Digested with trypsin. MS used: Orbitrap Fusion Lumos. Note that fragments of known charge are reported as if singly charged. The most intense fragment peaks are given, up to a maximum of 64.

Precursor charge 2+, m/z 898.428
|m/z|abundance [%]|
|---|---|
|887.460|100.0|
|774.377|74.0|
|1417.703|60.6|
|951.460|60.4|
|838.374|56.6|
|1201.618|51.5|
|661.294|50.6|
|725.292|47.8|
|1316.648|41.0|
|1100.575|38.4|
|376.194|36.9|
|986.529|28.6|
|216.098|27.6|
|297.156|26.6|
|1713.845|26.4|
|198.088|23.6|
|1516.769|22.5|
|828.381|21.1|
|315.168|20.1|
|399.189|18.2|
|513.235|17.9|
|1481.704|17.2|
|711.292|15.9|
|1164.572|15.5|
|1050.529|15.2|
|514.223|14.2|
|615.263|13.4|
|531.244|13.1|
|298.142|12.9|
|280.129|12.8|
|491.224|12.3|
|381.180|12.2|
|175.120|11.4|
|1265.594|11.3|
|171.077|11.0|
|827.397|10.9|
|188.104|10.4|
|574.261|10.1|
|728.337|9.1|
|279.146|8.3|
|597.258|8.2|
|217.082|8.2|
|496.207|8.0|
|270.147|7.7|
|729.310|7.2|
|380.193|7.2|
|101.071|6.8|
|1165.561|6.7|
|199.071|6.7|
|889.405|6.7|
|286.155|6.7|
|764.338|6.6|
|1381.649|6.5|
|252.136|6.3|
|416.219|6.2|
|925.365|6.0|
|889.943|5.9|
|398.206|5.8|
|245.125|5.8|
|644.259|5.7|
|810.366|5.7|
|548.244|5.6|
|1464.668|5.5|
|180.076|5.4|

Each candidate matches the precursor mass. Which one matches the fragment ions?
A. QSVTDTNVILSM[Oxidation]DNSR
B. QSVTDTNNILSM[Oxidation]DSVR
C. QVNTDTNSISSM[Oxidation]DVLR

Answer: A

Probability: 0.99
Peaks accounted for: {"101.071": "a1", "175.120": "y1", "188.104": "a2", "198.088": "b2-H2O", "199.071": "b2-NH3", "216.098": "b2", "217.082": "int. TD", "245.125": "y2-NH3", "297.156": "b3-H2O", "298.142": "b3-NH3", "315.168": "b3", "376.194": "y3", "398.206": "b4-H2O", "399.189": "b4-NH3", "416.219": "b4", "491.224": "y4", "513.235": "b5-H2O", "514.223": "b5-NH3", "531.244": "b5", "574.261": "y5-CH4SO", "615.263": "b6-NH3", "661.294": "y6-CH4SO", "725.292": "y6", "729.310": "b7-NH3", "774.377": "y7-CH4SO", "827.397": "b8-H2O", "828.381": "b8-NH3", "838.374": "y7", "887.460": "y8-CH4SO", "951.460": "y8", "986.529": "y9-CH4SO", "1050.529": "y9", "1100.575": "y10-CH4SO", "1164.572": "y10", "1201.618": "y11-CH4SO", "1316.648": "y12-CH4SO", "1417.703": "y13-CH4SO", "1464.668": "y13-NH3", "1481.704": "y13", "1516.769": "y14-CH4SO"}